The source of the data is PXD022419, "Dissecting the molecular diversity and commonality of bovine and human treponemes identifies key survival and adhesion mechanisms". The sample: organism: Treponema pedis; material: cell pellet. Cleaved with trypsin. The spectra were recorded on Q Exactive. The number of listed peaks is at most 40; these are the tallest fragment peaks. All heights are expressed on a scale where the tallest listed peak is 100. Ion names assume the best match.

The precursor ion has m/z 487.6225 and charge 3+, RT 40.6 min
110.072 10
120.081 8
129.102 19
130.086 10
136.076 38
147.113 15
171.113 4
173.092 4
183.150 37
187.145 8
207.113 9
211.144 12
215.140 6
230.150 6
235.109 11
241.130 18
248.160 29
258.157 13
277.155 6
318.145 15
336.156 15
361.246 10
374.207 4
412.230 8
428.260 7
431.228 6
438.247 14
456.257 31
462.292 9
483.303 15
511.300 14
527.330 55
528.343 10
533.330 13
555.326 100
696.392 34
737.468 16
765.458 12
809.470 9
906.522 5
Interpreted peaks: y1 (147.113), y2 (248.160), y3 (361.246), y4 (462.292), y5 (533.330), y6 (696.392), y7 (809.470), y8 (906.522), b2 (258.157), b4 (456.257), b5 (555.326), b7 (765.458), y1-H2O (129.102), y1-NH3 (130.086), y2-H2O (230.150), b2-NH3 (241.130), b4-H2O (438.247), a4 (428.260), a5 (527.330), a7 (737.468), internal-AT (173.092), internal-PI-CO (183.150), internal-TI-CO (187.145), internal-YA-CO (207.113), internal-PI (211.144), internal-TI (215.140), internal-YA (235.109), internal-IY (277.155), internal-YAT-H2O (318.145), internal-YAT (336.156), internal-PIY (374.207), immonium Y (136.076)
Proposed peptide: TRPTVPIYATITK - high, 99%
Mods: none
Mass error: +4.0 ppm
Explained intensity: 89%
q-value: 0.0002
From protein: Peptidase M16 domain-containing protein (TPE_0593, S6A825)
Neutral mass: 1459.846 Da
Order not fixed by the main ion series: T1-R2, P3-T4